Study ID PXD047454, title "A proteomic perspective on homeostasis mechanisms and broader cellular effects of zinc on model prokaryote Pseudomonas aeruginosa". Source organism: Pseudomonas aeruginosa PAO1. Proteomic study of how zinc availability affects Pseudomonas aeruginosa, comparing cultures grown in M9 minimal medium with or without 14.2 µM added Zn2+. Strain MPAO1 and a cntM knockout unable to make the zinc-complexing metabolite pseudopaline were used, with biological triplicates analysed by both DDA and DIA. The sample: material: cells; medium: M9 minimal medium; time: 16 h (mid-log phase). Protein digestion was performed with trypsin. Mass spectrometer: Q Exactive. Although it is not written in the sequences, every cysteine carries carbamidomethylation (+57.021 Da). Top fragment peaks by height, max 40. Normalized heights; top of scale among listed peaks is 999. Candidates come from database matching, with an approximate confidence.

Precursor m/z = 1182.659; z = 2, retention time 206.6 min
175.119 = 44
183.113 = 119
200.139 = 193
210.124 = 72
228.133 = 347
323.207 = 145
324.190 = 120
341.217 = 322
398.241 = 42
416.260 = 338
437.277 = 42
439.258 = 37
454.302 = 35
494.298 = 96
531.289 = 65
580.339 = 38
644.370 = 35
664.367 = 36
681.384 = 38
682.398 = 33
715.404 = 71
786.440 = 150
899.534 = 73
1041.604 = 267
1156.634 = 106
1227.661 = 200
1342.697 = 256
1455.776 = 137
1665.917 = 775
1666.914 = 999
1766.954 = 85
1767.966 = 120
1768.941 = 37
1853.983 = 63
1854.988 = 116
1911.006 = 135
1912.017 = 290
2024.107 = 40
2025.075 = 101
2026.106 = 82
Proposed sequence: QVILGSTPLLDADAALAALDAAVR
Reliability: 99%
Elemental formula: C104H178N28O34
Calculated mass: 2363.3060 Da
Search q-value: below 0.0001
Protein match: Probable glyceraldehyde-3-phosphate dehydrogenase (PA2323, Q9I1F5)
Precursor neutral mass: 2363.303 Da
Order taken from the database: Q1-V2, P8-L9, A21-V23
Assigned peaks:
175.119 = 44 y1
183.113 = 119 ?
200.139 = 193 a2
210.124 = 72 b2-H2O
228.133 = 347 b2
323.207 = 145 b3-H2O
324.190 = 120 b3-NH3
341.217 = 322 b3
398.241 = 42 ?
416.260 = 338 y4
437.277 = 42 b4-NH3
439.258 = 37 ?
454.302 = 35 b4
494.298 = 96 b5-NH3
531.289 = 65 y5
580.339 = 38 b6-H2O
644.370 = 35 y6
664.367 = 36 ?
681.384 = 38 b7-H2O
682.398 = 33 ?
715.404 = 71 y7
786.440 = 150 y8
899.534 = 73 y9
1041.604 = 267 y11
1156.634 = 106 y12
1227.661 = 200 y13
1342.697 = 256 y14
1455.776 = 137 y15
1665.917 = 775 y17
1666.914 = 999 y17 13C
1766.954 = 85 y18
1767.966 = 120 y18 13C
1768.941 = 37 ?
1853.983 = 63 y19
1854.988 = 116 y19 13C
1911.006 = 135 y20
1912.017 = 290 y20 13C
2024.107 = 40 y21
2025.075 = 101 ?
2026.106 = 82 ?